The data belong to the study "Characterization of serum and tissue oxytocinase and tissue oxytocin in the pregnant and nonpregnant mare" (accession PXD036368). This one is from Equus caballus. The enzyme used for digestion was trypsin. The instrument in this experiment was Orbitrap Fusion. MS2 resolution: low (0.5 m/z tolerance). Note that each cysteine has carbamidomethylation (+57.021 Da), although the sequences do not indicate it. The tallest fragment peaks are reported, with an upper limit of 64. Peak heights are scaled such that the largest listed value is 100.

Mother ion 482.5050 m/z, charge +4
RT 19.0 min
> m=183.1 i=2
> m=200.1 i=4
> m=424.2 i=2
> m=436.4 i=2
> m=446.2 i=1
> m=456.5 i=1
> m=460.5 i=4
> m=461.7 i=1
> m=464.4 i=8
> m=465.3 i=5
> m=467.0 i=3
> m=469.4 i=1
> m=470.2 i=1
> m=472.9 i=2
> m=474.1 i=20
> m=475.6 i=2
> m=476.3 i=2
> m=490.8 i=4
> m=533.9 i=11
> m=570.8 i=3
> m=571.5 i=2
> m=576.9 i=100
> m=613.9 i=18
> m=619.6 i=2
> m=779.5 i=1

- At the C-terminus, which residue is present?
  Arginine, symbol R.

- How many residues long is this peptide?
  Peptide length = 17 residues.

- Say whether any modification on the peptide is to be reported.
  Nope.

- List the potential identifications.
  AQEEAERLEADRVAALR
Match confidence: 98%

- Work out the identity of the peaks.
  b2-17	183.1
b2	200.1
b8^2	464.4
y13^3	490.8
y14^3	533.9
y15^3	576.9
y16^3	619.6

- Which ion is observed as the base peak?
  m/z 576.9 = y15^3; the last 15 residues (EEAERLEADRVAALR), charge 3+.

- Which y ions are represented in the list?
  y13, y14, y15 and y16.